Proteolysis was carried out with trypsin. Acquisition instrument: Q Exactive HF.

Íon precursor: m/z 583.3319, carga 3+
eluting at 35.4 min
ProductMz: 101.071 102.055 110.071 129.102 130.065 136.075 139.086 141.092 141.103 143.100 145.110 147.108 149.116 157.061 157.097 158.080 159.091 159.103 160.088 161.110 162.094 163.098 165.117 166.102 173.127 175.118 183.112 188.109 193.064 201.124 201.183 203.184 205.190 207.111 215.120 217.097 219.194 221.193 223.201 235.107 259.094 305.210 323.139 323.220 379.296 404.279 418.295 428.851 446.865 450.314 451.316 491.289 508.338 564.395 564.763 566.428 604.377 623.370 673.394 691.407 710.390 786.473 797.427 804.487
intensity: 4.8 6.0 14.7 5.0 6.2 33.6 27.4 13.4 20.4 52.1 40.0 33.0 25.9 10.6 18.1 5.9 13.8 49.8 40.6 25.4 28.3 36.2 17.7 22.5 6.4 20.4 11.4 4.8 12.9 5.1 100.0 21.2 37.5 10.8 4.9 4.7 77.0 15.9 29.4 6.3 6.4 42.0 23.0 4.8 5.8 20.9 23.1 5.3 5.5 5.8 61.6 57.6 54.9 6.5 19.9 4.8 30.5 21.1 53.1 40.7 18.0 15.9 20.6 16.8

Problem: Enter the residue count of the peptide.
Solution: It contains 10 residues.

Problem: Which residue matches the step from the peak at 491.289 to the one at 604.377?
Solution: The gap amounts to 113.088; the matching residue is leucine or isoleucine (L/I) at residue mass 113.084.

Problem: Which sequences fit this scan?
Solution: [+304.2054]-WISIFSSDGK[+304.2054] (prob. 0.99)

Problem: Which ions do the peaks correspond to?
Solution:
y1: 451.316
y2: 508.338
y3: 623.370
y4: 710.390
y5: 797.427
b1: 491.289
b2: 604.377
b3: 691.407
b4: 804.487
b3-H2O: 673.394
b4-H2O: 786.473
imm(W): 159.091
cleaved tag: 305.210